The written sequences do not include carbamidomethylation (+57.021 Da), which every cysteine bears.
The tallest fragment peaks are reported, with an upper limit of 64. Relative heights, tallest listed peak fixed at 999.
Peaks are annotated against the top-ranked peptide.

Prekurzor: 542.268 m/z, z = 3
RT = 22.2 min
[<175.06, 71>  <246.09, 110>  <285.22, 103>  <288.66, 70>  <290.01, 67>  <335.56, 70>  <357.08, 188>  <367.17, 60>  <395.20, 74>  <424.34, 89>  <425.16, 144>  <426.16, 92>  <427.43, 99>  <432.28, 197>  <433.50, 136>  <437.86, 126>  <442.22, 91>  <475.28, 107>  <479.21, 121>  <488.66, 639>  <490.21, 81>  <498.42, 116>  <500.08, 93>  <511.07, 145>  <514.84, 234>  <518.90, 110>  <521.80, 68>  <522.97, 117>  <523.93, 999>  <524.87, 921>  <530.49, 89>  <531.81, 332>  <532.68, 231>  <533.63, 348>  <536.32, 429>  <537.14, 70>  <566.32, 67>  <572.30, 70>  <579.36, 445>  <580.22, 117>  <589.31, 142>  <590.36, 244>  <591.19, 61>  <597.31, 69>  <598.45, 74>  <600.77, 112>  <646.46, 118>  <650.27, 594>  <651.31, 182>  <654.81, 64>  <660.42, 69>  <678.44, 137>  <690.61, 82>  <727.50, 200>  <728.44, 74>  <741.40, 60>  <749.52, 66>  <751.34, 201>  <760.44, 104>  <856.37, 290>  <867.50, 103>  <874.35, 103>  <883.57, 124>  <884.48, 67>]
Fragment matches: 175.06: y1 +R | 246.09: y2 +A | 432.28: y4 +DA | 579.36: y5 +M[Oxidation] | 650.27: y6 +A | 751.34: y7 +T | 490.21: y10(2+) +GGN | 518.90: y11(2+) +G | 589.31: b5 | 760.44: b8 +GGG | 874.35: b9 +N | 437.86: b9(2+) | 488.66: b10(2+) +T | 523.93: b11(2+) +A | 597.31: b12(2+) +M[Oxidation] | 654.81: b13(2+) +D | 690.61: b14(2+) +A | 424.34: y8-H2O(2+) | 572.30: b5-NH3 | 479.21: b10-H2O(2+) | 514.84: b11-H2O(2+) | 536.32: parent-H2O(3+) | 580.22: y5 isotope | 651.31: y6 isotope
Candidate: RVAVYGGGNTAM[Oxidation]DAAR (confidence 99%)
Mods: oxidation on M12
Formula: C66H109N23O23S
Calculated mass: 1623.7787 Da
Measured neutral mass: 1623.782 Da
Stretches of unproven order: R1-Y5

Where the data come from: Biological source: Cutibacterium granulosum DSM 20700. The protease used was trypsin. Spectra from Orbitrap Fusion Lumos, fragmentation method CID. MS2 resolution: low (0.5 m/z tolerance).